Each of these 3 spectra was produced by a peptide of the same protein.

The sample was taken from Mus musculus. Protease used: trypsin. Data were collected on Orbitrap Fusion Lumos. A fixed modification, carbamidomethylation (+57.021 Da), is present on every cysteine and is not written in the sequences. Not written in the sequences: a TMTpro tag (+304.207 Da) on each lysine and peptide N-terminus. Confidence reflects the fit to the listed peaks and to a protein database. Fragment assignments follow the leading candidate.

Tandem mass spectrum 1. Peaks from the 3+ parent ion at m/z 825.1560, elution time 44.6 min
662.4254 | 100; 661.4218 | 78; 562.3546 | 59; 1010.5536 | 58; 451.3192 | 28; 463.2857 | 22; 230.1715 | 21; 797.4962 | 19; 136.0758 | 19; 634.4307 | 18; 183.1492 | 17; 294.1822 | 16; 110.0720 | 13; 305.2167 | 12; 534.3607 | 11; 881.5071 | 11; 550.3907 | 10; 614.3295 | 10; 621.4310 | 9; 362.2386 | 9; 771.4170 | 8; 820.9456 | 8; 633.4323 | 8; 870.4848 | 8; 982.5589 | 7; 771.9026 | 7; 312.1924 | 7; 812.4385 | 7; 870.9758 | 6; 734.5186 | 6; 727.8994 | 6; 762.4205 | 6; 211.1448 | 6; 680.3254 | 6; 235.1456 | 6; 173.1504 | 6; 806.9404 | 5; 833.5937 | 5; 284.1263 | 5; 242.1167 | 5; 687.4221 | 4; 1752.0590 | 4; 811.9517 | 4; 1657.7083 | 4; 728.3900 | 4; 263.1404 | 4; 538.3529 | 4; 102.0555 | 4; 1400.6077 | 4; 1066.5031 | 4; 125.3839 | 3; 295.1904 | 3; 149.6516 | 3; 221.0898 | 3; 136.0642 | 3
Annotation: 451.32 y1, 550.39 y2, 621.43 y3, 734.52 y4, 833.59 y5, 680.33 b3, 614.33 b5 2+, 727.90 b7 2+, 771.42 b8 2+, 820.95 b9 2+, 870.48 b10 2+, 762.42 b8-H2O 2+, 811.95 b9-H2O 2+, 812.44 b9-NH3 2+, 102.06 imm(E), 305.22 tag ion
ID: EMDKDLNSVVIAVK, 99%

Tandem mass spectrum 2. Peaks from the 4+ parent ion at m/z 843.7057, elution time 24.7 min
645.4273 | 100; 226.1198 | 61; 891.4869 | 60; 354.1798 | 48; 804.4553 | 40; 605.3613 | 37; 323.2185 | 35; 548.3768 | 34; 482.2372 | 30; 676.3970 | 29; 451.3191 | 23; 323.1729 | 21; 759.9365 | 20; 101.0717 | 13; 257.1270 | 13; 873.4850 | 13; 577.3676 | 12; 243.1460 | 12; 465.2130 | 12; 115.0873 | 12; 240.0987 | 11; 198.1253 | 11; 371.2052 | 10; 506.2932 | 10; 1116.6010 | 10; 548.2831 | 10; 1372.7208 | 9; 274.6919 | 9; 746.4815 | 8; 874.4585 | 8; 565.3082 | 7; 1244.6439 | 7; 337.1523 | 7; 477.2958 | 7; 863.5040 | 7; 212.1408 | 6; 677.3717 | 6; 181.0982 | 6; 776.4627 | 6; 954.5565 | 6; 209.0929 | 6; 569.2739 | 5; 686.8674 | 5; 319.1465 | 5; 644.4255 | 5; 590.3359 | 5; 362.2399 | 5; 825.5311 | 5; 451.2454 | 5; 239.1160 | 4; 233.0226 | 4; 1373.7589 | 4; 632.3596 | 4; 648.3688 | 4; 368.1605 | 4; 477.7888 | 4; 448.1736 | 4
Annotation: 451.32 y1, 548.38 y2, 274.69 y2 2+, 645.43 y3, 323.22 y3 2+, 746.48 y4, 759.94 y11 2+, 362.24 b1, 506.29 b3, 605.36 b4, 676.40 b5, 804.46 b6, 891.49 b7, 1116.60 b9, 1244.64 b10, 1372.72 b11, 825.53 y5-H2O, 954.56 y6-NH3, 477.30 y6-H2O 2+, 477.79 y6-NH3 2+, 590.34 y8-NH3 2+, 873.49 b7-H2O, 874.46 b7-NH3, 577.37 a4, 776.46 a6, 198.13 int PQ-CO, 226.12 int PQ, 257.13 int QQ, 323.17 int QPP, 354.18 int PQQ, 482.24 int PQQQ, 548.28 int PPQPQ, 101.07 imm(Q)
ID: GSGVAQSPQQQPQQQPPQPQQPTPPK, 99%

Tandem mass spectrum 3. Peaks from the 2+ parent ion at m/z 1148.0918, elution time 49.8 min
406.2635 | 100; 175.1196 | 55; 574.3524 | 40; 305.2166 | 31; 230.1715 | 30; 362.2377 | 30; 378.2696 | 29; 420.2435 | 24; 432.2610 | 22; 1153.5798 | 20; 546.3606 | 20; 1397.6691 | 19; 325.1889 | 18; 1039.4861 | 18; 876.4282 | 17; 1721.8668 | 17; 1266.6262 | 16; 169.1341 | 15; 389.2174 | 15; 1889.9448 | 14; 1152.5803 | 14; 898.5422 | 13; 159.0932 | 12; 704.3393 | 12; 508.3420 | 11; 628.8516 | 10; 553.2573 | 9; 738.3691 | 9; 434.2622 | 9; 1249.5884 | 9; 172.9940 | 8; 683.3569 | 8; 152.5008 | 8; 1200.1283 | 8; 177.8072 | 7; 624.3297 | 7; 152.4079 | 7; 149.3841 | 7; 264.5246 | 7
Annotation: 175.12 y1, 389.22 y3, 704.34 y5, 876.43 y7, 1039.49 y8, 1152.58 y9, 1266.63 y10, 1397.67 y11, 1721.87 y14, 1889.94 y16, 406.26 b1, 574.35 b3, 898.54 b6, 1249.59 y10-NH3, 378.27 a1, 546.36 a3, 325.19 int PVQ, 683.36 int PVQMNL, 159.09 imm(W), 305.22 tag ion
ID: TPAPVQMNLYATWEVDR, 99%

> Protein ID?
Phosphofurin acidic cluster sorting protein 1 (Pacs1, Q8K212).

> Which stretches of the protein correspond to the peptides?
GSGVAQSPQQQPQQQPPQPQQPTPPK (22-47), TPAPVQMNLYATWEVDR (93-109), EMDKDLNSVVIAVK (131-144).

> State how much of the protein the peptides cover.
6%, that is 57 of 961 residues.